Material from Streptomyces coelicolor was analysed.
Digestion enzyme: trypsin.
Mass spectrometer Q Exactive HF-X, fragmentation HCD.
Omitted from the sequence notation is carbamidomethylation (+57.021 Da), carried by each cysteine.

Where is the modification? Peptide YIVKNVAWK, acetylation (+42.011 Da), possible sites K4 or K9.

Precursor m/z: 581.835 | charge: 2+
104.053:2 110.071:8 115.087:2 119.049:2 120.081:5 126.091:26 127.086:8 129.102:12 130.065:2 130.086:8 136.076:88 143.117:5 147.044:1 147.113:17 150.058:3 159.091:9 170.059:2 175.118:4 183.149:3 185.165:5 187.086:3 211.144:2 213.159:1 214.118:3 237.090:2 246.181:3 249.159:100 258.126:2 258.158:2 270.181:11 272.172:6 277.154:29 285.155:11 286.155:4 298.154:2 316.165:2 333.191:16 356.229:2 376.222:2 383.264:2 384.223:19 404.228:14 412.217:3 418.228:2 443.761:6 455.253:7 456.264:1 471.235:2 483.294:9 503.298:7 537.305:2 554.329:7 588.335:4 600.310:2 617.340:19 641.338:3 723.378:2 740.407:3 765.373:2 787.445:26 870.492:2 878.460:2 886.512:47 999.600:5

The position is K4, as in YIVK[Acetyl]NVAWK. Fits K4, not K9: y1 at 147.113, y2 at 333.191 and y5 at 617.340.

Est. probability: 99%
Peak labels:
y1	147.113
y2	333.191
y3	404.228
y4	503.298
y5	617.340
y6	787.445
y7	886.512
y7^2	443.761
y8	999.600
b2	277.154
b3	376.222
y1-H2O	129.102
y1-NH3	130.086
y2-NH3	316.165
y5-NH3	600.310
a2	249.159
internal IV-CO	185.165
internal IV	213.159
internal NV	214.118
internal VK[Acetyl]	270.181
internal K[Acetyl]N	285.155
internal IVK[Acetyl]	383.264
internal VK[Acetyl]N	384.223
internal NVAW	471.235
internal VK[Acetyl]NV	483.294
imm. K(ac)-NH3	126.091
imm. Y	136.076
imm. K(ac)	143.117
imm. W	159.091